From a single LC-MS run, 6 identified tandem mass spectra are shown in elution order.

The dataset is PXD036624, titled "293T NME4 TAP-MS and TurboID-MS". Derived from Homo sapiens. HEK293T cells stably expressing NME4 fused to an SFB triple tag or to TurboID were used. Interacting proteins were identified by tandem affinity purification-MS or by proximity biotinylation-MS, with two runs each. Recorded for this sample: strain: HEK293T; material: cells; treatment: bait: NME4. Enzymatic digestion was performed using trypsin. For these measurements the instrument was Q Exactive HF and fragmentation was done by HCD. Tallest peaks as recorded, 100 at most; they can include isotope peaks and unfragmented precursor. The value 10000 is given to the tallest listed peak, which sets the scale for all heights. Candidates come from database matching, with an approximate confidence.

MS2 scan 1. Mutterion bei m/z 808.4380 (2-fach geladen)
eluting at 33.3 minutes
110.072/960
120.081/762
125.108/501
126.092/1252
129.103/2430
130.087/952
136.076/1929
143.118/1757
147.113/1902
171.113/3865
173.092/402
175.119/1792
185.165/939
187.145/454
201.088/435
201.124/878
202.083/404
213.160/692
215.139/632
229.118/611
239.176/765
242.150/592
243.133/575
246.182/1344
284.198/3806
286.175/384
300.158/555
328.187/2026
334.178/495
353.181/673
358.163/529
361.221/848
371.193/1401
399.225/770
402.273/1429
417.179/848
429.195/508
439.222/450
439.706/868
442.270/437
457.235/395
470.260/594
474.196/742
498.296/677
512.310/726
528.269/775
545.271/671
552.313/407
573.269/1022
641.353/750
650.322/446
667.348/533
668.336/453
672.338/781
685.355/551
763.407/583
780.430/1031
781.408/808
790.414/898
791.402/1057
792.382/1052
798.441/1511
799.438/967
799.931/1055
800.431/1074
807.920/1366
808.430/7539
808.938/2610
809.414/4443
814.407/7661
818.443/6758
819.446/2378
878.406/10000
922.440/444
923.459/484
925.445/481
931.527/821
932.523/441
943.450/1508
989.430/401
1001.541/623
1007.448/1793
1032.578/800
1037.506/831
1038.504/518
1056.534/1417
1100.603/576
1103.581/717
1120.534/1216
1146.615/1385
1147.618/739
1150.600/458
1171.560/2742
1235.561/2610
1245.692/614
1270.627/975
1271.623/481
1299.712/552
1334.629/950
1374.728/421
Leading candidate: [Acetyl]-KAEVNTIPGFDGVVK (confidence 0.90)
Monoisotopic mass: 1614.8617 Da; Bonds covered: 10 of 14; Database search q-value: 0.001; Species: Homo sapiens; Observed mass: 1614.861 Da
Fragment matches: 818.443 is y8, 171.113 is b1, 129.103 is y1-H2O, 819.446 is y8 isotope, 147.113 is y1, 143.118 is a1, 798.441 is b7, 402.273 is y4, 371.193 is b3, 1146.615 is y11, 246.182 is y2, 800.431 is p-NH3++ isotope, 799.931 is p-NH3++, 780.430 is b7-H2O, 573.269 is int(PGFDGV), 799.438 is b7 isotope, 130.087 is y1-NH3, 417.179 is int(PGFD), 931.527 is y9, 781.408 is b7-NH3, 1032.578 is y10, 120.081 is imm F, 474.196 is int(PGFDG), 1147.618 is y11 isotope, 353.181 is b3-H2O, 1245.692 is y12, 470.260 is b4, 242.150 is b2, 300.158 is int(AEV), 685.355 is b6, 667.348 is b6-H2O, 932.523 is y9 isotope, 442.270 is a4, 1374.728 is y13

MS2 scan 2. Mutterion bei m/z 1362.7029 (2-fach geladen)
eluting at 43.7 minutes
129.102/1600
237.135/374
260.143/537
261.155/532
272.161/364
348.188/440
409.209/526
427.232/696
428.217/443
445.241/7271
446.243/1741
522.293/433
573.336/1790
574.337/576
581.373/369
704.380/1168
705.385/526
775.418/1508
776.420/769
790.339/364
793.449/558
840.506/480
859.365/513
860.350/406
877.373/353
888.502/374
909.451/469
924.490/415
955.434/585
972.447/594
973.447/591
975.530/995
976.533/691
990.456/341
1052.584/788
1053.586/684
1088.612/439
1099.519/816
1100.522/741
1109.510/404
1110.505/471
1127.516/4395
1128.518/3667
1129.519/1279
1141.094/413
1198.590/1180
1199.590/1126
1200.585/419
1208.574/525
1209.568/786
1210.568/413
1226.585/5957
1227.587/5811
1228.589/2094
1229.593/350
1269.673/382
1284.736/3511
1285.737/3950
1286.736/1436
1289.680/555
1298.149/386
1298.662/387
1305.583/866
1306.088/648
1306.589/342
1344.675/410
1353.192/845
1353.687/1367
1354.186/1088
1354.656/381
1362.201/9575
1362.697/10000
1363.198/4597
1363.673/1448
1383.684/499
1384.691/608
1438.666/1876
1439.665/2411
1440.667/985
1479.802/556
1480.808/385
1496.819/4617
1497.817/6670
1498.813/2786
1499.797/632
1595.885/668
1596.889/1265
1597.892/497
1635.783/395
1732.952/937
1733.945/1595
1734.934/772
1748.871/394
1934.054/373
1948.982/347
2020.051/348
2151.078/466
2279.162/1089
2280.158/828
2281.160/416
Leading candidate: ANSGLSMESIHVPDPVISIAMKPSNK with an M+2 precursor (confidence 0.99)
Monoisotopic mass: 2721.3830 Da; Bonds covered: 15 of 25; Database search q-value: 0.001; Species: Homo sapiens; Observed mass: 2723.391 Da (M+2 peak)
Fragment matches: 445.241 is y4, 1497.817 is y14 isotope, 1226.585 is b12, 1227.587 is b12 isotope, 1496.819 is y14, 1127.516 is b11, 1285.737 is y12 isotope, 1128.518 is b11 isotope, 1284.736 is y12, 1498.813 is y14 2nd isotope, 1439.665 is b14 isotope, 1228.589 is b12 2nd isotope, 1438.666 is b14, 573.336 is y5, 446.243 is y4 isotope, 129.102 is y1-H2O, 1733.945 is y16 isotope, 775.418 is y7, 1286.736 is y12 2nd isotope, 1353.687 is p-NH3++ isotope, 1129.519 is b11 2nd isotope, 1596.889 is y15 isotope, 1198.590 is a12, 704.380 is y6, 1199.590 is a12 isotope, 1354.186 is p-NH3++ 2nd isotope, 975.530 is y9, 1440.667 is b14 2nd isotope, 1732.952 is y16, 1353.192 is p-NH3++, 1099.519 is a11, 1209.568 is b12-NH3, 1734.934 is y16 2nd isotope, 776.420 is y7 isotope, 1100.522 is a11 isotope, 427.232 is y4-H2O, 976.533 is y9 isotope, 1595.885 is y15, 972.447 is b10-H2O, 973.447 is b10-H2O isotope, 574.337 is y5 isotope, 1479.802 is y14-NH3, 260.143 is int(MK), 261.155 is y2, 705.385 is y6 isotope, 409.209 is int(VPDP), 1208.574 is b12-H2O, 859.365 is b9-H2O, 1597.892 is y15 2nd isotope, 1110.505 is b11-H2O isotope, 909.451 is b18-NH3++, 428.217 is y4-NH3, 348.188 is y3, 1088.612 is y10, 522.293 is int(PDPVI), 1200.585 is a12 2nd isotope, 1210.568 is b12-NH3 isotope, 860.350 is b9-NH3, 1109.510 is b11-H2O, 1480.808 is y14-NH3 isotope, 888.502 is y8, 237.135 is int(HV), 272.161 is int(SIA), 790.339 is b8, 877.373 is b9, 1229.593 is b12 3rd isotope, 990.456 is b10

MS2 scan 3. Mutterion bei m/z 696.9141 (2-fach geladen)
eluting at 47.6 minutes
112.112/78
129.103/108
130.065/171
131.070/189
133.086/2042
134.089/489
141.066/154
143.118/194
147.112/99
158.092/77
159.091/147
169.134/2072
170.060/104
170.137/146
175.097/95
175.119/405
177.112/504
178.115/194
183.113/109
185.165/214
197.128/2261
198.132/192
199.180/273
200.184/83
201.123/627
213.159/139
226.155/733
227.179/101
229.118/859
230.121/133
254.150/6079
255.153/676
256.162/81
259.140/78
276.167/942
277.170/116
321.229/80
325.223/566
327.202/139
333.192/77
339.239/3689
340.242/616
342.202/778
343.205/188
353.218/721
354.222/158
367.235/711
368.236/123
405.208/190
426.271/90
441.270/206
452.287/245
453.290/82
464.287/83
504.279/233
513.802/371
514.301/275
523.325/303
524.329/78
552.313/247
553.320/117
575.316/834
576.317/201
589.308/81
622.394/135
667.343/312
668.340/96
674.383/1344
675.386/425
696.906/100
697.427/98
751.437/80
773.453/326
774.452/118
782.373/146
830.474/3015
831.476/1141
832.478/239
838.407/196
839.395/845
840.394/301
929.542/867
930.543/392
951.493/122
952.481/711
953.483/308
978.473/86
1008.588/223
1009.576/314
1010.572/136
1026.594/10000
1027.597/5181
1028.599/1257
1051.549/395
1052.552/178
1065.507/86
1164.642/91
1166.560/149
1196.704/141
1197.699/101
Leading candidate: [Delta:H(2)C(2)]-LGGIPVGVVAVETR (confidence 0.85)
Monoisotopic mass: 1391.8136 Da; Bonds covered: 12 of 13; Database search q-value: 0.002; Species: Homo sapiens; Observed mass: 1391.814 Da
Fragment matches: 1026.594 is y10, 254.150 is b3, 1027.597 is y10 isotope, 339.239 is a4, 830.474 is y8, 197.128 is b2, 169.134 is a2, 674.383 is y6, 1028.599 is y10 2nd isotope, 831.476 is y8 isotope, 276.167 is y2, 929.542 is y9, 229.118 is int(VE), 575.316 is y5, 226.155 is a3, 353.218 is int(PVGV), 367.235 is b4, 255.153 is b3 isotope, 201.123 is int(VE-CO), 340.242 is a4 isotope, 675.386 is y6 isotope, 175.119 is y1, 930.543 is y9 isotope, 513.802 is y10++, 773.453 is y7, 1009.576 is y10-NH3, 523.325 is int(PVGVVA), 514.301 is y10++ isotope, 452.287 is int(PVGVV), 832.478 is y8 2nd isotope, 504.279 is y4, 1008.588 is y10-H2O, 576.317 is y5 isotope, 198.132 is b2 isotope, 405.208 is y3, 354.222 is int(PVGV) isotope, 170.137 is a2 isotope, 1196.704 is y12, 327.202 is int(GVVA), 1010.572 is y10-NH3 isotope, 230.121 is int(VE) isotope, 368.236 is b4 isotope, 774.452 is y7 isotope, 277.170 is y2 isotope, 1197.699 is y12 isotope, 464.287 is b5, 453.290 is int(PVGVV) isotope, 524.329 is int(PVGVVA) isotope, 112.112 is a1, 259.140 is y2-NH3, 158.092 is y1-NH3

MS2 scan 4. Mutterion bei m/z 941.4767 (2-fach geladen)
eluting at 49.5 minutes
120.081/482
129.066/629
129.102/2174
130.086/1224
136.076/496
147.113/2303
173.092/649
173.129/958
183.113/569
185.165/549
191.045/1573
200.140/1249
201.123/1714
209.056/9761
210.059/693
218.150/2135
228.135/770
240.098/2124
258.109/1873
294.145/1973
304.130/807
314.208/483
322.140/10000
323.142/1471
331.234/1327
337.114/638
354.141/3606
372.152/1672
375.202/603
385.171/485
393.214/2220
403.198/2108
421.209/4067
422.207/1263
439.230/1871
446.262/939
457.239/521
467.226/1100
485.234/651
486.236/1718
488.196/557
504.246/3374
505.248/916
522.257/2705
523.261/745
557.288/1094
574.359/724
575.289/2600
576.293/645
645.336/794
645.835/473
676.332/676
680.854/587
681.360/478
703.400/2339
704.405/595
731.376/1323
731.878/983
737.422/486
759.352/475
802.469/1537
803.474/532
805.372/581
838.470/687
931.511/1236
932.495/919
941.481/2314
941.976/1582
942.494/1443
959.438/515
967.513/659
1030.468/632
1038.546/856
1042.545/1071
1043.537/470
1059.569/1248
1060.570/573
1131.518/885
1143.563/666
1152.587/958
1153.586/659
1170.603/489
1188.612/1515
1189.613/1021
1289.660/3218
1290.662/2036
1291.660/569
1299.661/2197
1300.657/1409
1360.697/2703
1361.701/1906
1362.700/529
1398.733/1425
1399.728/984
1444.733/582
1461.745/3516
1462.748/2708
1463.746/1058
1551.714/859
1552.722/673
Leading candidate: EGIVTATEQEVKEDIAK + a sodium ion in place of a proton (+21.982 Da) (site open) (confidence 0.90)
Species: Homo sapiens; Observed mass: 1880.939 Da
Fragment matches: 322.140 is b3, 209.056 is b2, 421.209 is b4, 1461.745 is y13, 504.246 is b5-H2O, 1289.660 is y11, 1462.748 is y13 isotope, 522.257 is b5, 1360.697 is y12, 703.400 is y6, 941.481 is p++, 147.113 is y1, 393.214 is a4, 129.102 is y1-H2O, 218.150 is y2, 240.098 is int(EQ-H2O), 403.198 is b4-H2O, 1290.662 is y11 isotope, 294.145 is a3, 1361.701 is y12 isotope, 258.109 is int(EQ), 201.123 is y2-NH3, 941.976 is p++ isotope, 191.045 is b2-H2O, 802.469 is y7, 1188.612 is y10, 323.142 is b3 isotope, 331.234 is y3, 731.376 is y13++, 200.140 is y2-H2O, 1059.569 is y9, 931.511 is y8, 130.086 is y1-NH3, 557.288 is y5-H2O, 1042.545 is y9-NH3, 1463.746 is y13 2nd isotope, 1189.613 is y10 isotope, 731.878 is y13++ isotope, 446.262 is y4, 505.248 is b5-H2O isotope, 1551.714 is b14, 304.130 is b3-H2O, 645.336 is y11++, 523.261 is b5 isotope, 210.059 is b2 isotope, 676.332 is b7-H2O, 1552.722 is b14 isotope, 173.092 is int(TA), 704.405 is y6 isotope, 680.854 is y12++, 805.372 is b8-H2O, 1060.570 is y9 isotope, 1291.660 is y11 2nd isotope, 488.196 is int(TEQE), 803.474 is y7 isotope, 1362.700 is y12 2nd isotope, 1170.603 is y10-H2O, 314.208 is y3-NH3, 681.360 is y12++ isotope, 645.835 is y11++ isotope

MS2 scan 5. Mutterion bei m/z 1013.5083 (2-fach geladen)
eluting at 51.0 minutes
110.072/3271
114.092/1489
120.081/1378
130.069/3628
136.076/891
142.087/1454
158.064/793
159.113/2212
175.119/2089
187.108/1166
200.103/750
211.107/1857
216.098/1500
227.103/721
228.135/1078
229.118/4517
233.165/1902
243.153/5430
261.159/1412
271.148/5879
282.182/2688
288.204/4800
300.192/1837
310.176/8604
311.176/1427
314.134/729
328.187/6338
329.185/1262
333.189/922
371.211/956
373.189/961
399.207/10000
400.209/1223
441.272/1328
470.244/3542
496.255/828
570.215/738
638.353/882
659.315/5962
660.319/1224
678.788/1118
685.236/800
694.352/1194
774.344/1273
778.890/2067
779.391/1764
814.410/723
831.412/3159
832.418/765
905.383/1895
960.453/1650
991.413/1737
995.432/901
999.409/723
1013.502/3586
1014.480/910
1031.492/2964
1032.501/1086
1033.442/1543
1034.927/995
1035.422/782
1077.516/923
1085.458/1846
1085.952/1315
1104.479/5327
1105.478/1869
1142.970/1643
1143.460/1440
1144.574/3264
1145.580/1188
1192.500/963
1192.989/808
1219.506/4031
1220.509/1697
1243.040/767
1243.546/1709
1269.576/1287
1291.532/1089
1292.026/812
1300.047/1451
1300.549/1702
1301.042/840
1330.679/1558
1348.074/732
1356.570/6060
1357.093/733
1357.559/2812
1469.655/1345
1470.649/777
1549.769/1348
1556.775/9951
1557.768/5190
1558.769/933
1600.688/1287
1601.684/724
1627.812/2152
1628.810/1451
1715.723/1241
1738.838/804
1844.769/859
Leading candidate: [Delta:H(2)C(2)]-MLQAPESVLAEHYQDLR (confidence 0.90)
Monoisotopic mass: 2024.9990 Da; Bonds covered: 12 of 16; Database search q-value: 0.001; Species: Homo sapiens; Observed mass: 2025.002 Da
Fragment matches: 399.207 is b3, 1556.775 is y13, 271.148 is b2, 243.153 is a2, 1557.768 is y13 isotope, 288.204 is y2, 130.069 is a1, 1013.502 is p++, 470.244 is b4, 110.072 is imm H, 1144.574 is y9, 831.412 is y6, 1031.492 is y8, 282.182 is int(SVL-H2O), 1627.812 is y14, 175.119 is y1, 778.890 is y13++, 300.192 is int(SVL), 779.391 is y13++ isotope, 960.453 is y7, 1330.679 is y11, 1628.810 is y14 isotope, 400.209 is b3 isotope, 694.352 is y5, 1145.580 is y9 isotope, 1032.501 is y8 isotope, 371.211 is a3, 1558.769 is y13 2nd isotope, 136.076 is imm Y, 158.064 is b1, 832.418 is y6 isotope, 314.134 is int(PES), 814.410 is y14++

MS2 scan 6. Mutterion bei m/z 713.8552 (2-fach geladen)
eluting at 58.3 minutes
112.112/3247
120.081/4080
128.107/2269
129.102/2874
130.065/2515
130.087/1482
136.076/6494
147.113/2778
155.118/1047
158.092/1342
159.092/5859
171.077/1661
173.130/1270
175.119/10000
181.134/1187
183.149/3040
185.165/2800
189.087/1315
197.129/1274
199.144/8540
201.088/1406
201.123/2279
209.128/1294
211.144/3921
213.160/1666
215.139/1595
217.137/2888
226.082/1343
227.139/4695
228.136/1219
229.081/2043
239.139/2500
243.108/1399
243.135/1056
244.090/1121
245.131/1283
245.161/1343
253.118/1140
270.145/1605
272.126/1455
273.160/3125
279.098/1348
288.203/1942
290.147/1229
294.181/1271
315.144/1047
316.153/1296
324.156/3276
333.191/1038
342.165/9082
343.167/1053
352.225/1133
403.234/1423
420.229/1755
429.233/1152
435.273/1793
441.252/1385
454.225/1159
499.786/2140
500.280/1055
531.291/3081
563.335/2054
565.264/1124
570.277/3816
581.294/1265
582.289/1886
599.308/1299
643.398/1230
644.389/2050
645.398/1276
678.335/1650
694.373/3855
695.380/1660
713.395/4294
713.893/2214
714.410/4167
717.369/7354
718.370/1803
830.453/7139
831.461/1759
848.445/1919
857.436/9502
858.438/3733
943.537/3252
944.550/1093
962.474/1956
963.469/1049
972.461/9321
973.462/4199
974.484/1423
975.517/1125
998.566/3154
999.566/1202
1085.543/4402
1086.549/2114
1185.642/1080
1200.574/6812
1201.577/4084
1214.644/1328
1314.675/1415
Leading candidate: [Delta:H(2)C(2)]-LSDLDYMQFIR (confidence 0.85)
Monoisotopic mass: 1425.6962 Da; Bonds covered: 9 of 10; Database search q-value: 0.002; Species: Homo sapiens; Observed mass: 1425.696 Da
Fragment matches: 175.119 is y1, 857.436 is y6, 972.461 is y7, 342.165 is b3, 199.144 is a2, 1200.574 is y9, 136.076 is imm Y, 227.139 is b2, 1085.543 is y8, 973.462 is y7 isotope, 1201.577 is y9 isotope, 120.081 is imm F, 694.373 is y5, 570.277 is b5, 858.438 is y6 isotope, 324.156 is b3-H2O, 112.112 is a1, 1086.549 is y8 isotope, 563.335 is y4, 288.203 is y2, 435.273 is y3, 695.380 is y5 isotope, 158.092 is y1-NH3, 316.153 is int(SDL), 209.128 is b2-H2O, 343.167 is b3 isotope